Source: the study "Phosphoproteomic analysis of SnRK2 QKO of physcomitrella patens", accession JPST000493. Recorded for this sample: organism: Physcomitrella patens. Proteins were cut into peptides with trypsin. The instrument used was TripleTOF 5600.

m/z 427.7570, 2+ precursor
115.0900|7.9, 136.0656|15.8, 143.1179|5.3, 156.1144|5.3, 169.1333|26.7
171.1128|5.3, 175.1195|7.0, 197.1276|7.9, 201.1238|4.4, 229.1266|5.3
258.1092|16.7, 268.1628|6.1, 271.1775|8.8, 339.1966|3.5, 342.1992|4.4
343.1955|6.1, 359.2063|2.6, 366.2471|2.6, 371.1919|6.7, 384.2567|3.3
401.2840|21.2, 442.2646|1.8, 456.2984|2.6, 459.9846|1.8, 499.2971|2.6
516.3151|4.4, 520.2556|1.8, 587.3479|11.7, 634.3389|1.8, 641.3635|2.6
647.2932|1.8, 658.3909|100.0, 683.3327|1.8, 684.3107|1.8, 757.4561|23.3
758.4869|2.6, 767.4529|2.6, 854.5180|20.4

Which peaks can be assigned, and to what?
143.1179 -> VA-CO internal | 169.1333 -> a(2) | 171.1128 -> VA internal | 175.1195 -> y(1) | 197.1276 -> b(2) | 258.1092 -> AAD internal | 268.1628 -> b(3) | 271.1775 -> y(2)-NH3 | 339.1966 -> b(4) | 342.1992 -> DIL internal | 371.1919 -> AADI internal | 384.2567 -> y(3)-NH3 | 401.2840 -> y(3) | 499.2971 -> y(4)-NH3 | 516.3151 -> y(4) | 587.3479 -> y(5) | 641.3635 -> y(6)-NH3 | 658.3909 -> y(6) | 757.4561 -> y(7)

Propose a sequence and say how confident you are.
PVAADILR
Match confidence: confident, 99%

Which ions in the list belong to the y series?
y1, y3, y4, y5, y6 and y7.

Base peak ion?
The ion observed at m/z 658.3909 is y(6). It represents the last 6 residues (AADILR), charge 1+.